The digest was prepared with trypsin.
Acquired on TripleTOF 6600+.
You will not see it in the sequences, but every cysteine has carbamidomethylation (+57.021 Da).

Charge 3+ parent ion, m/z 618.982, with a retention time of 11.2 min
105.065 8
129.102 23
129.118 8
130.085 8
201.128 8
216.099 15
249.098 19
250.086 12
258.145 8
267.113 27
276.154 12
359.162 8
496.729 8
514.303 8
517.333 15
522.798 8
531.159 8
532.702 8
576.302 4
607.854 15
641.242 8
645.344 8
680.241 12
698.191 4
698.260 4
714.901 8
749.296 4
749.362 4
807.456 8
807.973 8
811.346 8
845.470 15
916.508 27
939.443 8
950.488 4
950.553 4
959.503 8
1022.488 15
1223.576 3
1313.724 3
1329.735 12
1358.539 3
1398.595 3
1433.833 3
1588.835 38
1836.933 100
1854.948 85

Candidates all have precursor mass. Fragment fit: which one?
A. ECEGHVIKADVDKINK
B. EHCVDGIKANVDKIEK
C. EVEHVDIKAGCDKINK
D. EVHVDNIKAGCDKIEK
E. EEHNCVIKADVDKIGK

EHCVDGIKANVDKIEK, choice B. Ion matches (b and y): 0 for A, 15 for B, 1 for C, 3 for D and 1 for E.

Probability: 99%
Explained peaks:
y1-H2O 129.10
y1-NH3 130.09
b2-H2O 249.10
y2-H2O 258.15
b2 267.11
y2 276.15
b9-H2O^2 496.73
y9-NH3^2 514.30
y4 517.33
y9^2 522.80
y11^2 607.85
b5 641.24
b6-H2O 680.24
b6 698.26
y13^2 714.90
b7 811.35
y7 845.47
y8 916.51
b8 939.44
b11 1223.58
y12 1329.74
y14 1588.84